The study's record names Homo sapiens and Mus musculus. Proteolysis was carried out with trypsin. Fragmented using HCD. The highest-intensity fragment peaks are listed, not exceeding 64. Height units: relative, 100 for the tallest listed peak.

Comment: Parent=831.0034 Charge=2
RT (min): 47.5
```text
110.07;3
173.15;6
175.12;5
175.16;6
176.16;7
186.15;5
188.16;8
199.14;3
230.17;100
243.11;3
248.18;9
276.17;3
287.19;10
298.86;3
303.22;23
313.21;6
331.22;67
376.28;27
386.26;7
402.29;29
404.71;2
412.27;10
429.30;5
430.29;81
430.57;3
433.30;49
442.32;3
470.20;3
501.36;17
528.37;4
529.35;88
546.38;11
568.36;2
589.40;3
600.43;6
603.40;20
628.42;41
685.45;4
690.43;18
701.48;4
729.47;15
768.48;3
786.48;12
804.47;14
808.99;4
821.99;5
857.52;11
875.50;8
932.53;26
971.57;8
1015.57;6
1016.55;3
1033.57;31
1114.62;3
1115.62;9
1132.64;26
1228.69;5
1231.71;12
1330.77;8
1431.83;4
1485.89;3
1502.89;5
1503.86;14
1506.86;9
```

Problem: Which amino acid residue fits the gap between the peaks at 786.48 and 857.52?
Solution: The step is 71.04; alanine (A) has residue mass 71.04 and matches it.

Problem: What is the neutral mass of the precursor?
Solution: 1659.992 Da [(m/z − 1.00728) × 2].

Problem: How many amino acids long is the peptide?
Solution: A total of 13 residues.

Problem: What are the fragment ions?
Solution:
376.28,y1 +K[TMT6plex]
433.30,y2 +G
546.38,y3 +I
603.40,y4 +G
690.43,y5 +S
804.47,y6 +N
875.50,y7 +A
932.53,y8 +G
1033.57,y9 +T
1132.64,y10 +V
1231.71,y11 +V
1330.77,y12 +V
331.22,b1 +[TMT6plex]-T
430.29,b2 +V
529.35,b3 +V
628.42,b4 +V
729.47,b5 +T
786.48,b6 +G
857.52,b7 +A
971.57,b8 +N
1115.62,b10 +SG
1228.69,b11 +I
528.37,y3-H2O
1015.57,y9-H2O
1016.55,y9-NH3
1114.62,y10-H2O
412.27,b2-H2O
768.48,b6-H2O
303.22,a1
402.29,a2
501.36,a3
600.43,a4
821.99,precursor-H2O++
199.14,int VV
243.11,int GAN
230.17,intact tag

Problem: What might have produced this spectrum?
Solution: [TMT6plex]-TVVVTGANSGIGK[TMT6plex] [high]

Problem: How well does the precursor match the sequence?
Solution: Calculated m/z 831.0035 implies an error of -0.2 ppm.